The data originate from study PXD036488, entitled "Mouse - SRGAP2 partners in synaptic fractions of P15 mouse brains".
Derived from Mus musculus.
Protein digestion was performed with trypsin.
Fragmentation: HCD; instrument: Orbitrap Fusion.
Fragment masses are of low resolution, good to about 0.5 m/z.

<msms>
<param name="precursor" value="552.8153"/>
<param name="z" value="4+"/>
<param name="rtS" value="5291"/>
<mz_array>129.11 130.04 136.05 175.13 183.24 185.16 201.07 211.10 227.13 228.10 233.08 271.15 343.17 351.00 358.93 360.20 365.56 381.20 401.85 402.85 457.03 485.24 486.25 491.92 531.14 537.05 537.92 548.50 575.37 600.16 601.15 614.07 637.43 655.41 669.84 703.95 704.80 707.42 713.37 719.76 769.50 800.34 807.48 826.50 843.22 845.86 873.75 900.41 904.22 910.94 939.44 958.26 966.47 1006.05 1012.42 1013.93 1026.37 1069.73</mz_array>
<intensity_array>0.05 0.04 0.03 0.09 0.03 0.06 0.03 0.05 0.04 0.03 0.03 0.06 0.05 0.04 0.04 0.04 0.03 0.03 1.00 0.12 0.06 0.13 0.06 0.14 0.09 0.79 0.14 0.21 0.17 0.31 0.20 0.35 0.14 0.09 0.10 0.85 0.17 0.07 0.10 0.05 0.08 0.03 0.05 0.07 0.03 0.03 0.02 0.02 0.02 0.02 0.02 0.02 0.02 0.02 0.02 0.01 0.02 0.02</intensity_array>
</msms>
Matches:
- AARADDLLRPVLDMLRGVAR (prob. 0.99)
Modifications: none; Molecular formula: C94H166N32O27S; Monoisotopic mass: 2207.2321 Da; Error: +0.0 ppm; Bonds covered: 10 of 19; Order not shown by the fragments: A1-D5, P10-D13, L15-R16, G17-V18
Fragment assignments:
401.85: y7(2+)
703.95: b13(2+)
537.05: y14(3+)
614.07: y11(2+)
600.16: b6
548.50: p-18(4+)
575.37: y15(3+)
637.43: b12-18(2+) or y17(3+)
491.92: b9(2+)
485.24: b5
713.37: b7
531.14: y14-18(3+) or b10-18(2+)
175.13: y1
655.41: b18(3+)
769.50: b14(2+)
826.50: b8
486.25: b5 13C
271.15: a3
904.22: b16(2+)